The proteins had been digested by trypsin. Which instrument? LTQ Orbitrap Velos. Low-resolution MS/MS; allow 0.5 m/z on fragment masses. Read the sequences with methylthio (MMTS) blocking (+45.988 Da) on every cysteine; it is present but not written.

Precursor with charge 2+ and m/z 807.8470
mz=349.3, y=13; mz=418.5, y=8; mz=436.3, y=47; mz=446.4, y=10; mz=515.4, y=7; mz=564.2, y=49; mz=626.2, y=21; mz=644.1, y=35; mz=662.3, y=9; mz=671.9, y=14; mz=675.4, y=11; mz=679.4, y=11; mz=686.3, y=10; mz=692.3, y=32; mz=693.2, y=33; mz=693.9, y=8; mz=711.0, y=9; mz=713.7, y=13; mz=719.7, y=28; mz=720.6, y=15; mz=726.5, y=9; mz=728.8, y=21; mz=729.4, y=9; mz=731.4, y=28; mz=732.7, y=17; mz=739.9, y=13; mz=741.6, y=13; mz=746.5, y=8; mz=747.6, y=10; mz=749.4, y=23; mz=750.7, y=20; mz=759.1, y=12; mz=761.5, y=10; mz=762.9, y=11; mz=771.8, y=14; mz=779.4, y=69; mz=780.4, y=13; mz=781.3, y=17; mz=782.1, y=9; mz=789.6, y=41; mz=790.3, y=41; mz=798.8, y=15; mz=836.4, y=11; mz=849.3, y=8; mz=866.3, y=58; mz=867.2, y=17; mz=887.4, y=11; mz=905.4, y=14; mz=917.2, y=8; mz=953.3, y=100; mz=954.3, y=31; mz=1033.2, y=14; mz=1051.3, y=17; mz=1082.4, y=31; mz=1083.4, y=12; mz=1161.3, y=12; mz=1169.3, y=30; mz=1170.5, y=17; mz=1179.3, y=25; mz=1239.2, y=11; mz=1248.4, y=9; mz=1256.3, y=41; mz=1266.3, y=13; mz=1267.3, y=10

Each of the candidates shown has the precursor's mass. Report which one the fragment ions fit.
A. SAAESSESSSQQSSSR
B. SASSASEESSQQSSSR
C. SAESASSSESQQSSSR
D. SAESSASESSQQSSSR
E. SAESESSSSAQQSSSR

Option A. Counting the matched b and y ions gives 19 for A, 12 for B, 13 for C, 13 for D and 9 for E.

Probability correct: 99%
Peaks accounted for: y3 (349.3); y4 (436.3); b5 (446.4); b6-H2O (515.4); y5 (564.2); b7-H2O (644.1); b7 (662.3); y6 (692.3); y13++ (693.2); y14++ (728.8); y7 (779.4); y7 M+1 (780.4); p-H2O++ (798.8); b9 (836.4); y8 (866.3); y8 M+1 (867.2); b10-H2O (905.4); y9 (953.3); y9 M+1 (954.3); b11 (1051.3); y10 (1082.4); y10 M+1 (1083.4); y11 (1169.3); y11 M+1 (1170.5); b12 (1179.3); b13-H2O (1248.4); y12 (1256.3); b13 (1266.3); b13 M+1 (1267.3)